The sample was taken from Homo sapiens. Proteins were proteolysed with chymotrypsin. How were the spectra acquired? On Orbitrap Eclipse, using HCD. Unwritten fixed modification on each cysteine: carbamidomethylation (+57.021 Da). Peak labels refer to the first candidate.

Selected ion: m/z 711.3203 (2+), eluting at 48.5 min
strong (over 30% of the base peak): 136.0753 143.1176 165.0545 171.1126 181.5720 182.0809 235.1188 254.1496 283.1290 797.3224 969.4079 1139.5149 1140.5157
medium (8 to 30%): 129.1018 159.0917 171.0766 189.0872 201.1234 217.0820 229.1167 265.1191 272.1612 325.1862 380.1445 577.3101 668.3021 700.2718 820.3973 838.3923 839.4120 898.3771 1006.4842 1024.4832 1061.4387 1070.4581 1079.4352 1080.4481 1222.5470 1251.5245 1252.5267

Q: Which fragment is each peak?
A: Imm-Y at 136.08, a2+ at 143.12, Imm-W at 159.09, b2+ at 171.11, y1+ at 182.08, internal-DT-CO at 189.09, internal-VT at 201.12, internal-DT at 217.08, internal-PH at 235.12, b3-H2O+ at 254.15, y2-H2O+ at 265.12, b3+ at 272.16, y2+ at 283.13, b4-H2O+ at 325.19, y3-H2O+ at 380.14, b6+ at 577.31, b9-H2O+ at 820.40, b9+ at 838.39, b10-H2O+ at 1006.48, b10+ at 1024.48, y9-H2O+ at 1061.44, y9+ at 1079.44, y9+ 13C at 1080.45, b11+ at 1139.51, b11+ 13C at 1140.52, b12-H2O+ at 1222.55, y11+ at 1251.52, y11+ 13C at 1252.53

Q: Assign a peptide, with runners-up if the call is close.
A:
#1 AVTAPHSSSWDTY, probability 0.99